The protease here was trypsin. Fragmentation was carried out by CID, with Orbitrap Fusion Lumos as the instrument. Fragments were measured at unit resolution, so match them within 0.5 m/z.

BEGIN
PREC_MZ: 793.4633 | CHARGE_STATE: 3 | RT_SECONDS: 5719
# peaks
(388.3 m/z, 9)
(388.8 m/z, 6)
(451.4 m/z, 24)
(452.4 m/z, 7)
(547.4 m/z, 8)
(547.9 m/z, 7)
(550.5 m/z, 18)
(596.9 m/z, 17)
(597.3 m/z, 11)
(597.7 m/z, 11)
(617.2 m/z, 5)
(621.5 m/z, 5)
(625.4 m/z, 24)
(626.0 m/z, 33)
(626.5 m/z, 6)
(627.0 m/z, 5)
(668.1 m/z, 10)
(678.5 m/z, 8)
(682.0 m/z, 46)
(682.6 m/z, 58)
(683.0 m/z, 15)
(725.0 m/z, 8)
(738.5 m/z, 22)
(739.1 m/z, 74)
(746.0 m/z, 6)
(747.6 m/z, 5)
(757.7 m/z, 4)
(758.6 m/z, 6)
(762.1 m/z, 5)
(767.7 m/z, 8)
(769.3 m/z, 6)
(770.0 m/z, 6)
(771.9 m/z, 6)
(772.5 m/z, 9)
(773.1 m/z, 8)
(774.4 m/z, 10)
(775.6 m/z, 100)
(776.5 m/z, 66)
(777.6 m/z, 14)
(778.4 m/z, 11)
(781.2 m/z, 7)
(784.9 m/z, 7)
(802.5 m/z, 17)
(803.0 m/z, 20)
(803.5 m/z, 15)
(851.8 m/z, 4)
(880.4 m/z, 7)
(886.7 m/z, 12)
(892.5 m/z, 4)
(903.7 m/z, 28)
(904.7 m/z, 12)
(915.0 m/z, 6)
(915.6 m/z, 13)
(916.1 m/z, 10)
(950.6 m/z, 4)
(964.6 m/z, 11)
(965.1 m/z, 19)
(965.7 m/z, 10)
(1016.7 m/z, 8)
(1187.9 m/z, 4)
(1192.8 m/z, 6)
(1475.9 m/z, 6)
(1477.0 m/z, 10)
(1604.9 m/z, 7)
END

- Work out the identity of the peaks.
  y(1) +K[TMTpro] = 451.4, y(2) +V = 550.5, y(3) +A = 621.5, y(4) +G = 678.5, y(5) +P = 775.6, y(5)++ = 388.3, y(6) +Q = 903.7, y(7) +I = 1016.7, y(12)++ = 774.4, b(6)++ = 547.4, b(7) +V = 1192.8, b(7)++ = 596.9, b(8)++ +G = 625.4, b(9)++ +L = 682.0, b(10) +I = 1475.9, b(10)++ = 738.5, b(11)++ +Q = 802.5, b(14)++ +PGA = 915.0, b(15)++ +V = 964.6, y(5)-H2O = 757.7, y(5)-NH3 = 758.6, y(6)-NH3 = 886.7, y(6) 13C = 904.7

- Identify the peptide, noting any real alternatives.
  [TMTpro]-VHQYFNVGLIQPGAVK[TMTpro] 0.99